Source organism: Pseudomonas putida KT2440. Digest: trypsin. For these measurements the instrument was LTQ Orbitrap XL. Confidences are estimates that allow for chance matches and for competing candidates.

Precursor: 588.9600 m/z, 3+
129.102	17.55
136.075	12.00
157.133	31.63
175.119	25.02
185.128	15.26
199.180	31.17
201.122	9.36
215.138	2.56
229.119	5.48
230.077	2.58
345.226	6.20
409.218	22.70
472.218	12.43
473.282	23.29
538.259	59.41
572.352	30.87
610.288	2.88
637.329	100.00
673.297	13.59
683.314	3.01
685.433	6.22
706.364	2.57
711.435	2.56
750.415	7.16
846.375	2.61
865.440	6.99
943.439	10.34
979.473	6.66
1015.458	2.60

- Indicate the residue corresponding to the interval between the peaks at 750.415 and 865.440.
  The difference is 115.025, which corresponds to aspartate (D), residue mass 115.027.

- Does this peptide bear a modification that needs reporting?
  The answer is no.

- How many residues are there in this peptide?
  The peptide has 15 residues.

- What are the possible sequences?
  {"ALETEEINDIVEAYR": "99%"}

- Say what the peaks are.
  175.119 is y1, 409.218 is y3, 538.259 is y4, 637.329 is y5, 750.415 is y6, 865.440 is y7, 979.473 is y8, 185.128 is b2, 673.297 is b6, 1015.458 is b9, 157.133 is a2, 201.122 is internal DI-CO, 229.119 is internal DI, 230.077 is internal ND, 136.075 is imm. Y

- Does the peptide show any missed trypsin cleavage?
  No.

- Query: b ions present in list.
  b2, b6 and b9.